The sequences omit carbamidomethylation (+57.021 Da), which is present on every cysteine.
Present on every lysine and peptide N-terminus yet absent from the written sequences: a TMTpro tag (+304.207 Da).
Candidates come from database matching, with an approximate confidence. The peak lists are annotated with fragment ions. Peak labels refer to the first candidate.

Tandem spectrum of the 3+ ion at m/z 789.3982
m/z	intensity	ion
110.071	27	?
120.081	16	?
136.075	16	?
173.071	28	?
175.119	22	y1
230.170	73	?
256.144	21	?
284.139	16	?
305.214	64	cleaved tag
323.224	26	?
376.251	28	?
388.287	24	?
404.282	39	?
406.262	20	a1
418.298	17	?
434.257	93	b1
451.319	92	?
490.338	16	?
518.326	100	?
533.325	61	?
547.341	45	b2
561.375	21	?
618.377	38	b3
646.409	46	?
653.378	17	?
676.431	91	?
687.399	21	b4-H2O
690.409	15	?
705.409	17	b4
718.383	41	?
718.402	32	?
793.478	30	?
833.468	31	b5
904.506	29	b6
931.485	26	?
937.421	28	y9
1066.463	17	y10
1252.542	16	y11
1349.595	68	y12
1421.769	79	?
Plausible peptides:
- ELASQALPWESESAETTGR, 99%
Mods: only the fixed ones
Calculated mass: 2365.1722 Da
Precursor error: +0.2 ppm
Intensity explained: 34%
Cleavages seen: 11 of 18
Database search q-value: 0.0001
From protein: Protein scribble homolog (Scrib, Q80U72)
Residues: 1227-1245
Protein's organism: Mus musculus
Order not shown by the fragments: S11-G18

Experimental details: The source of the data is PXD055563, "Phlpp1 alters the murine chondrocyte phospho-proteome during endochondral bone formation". Taxon: Mus musculus. Sample conditions: material: chondrocytes; extract: total protein (unenriched); fraction: 07. The enzyme used for digestion was trypsin. For these measurements the instrument was Orbitrap Fusion Lumos.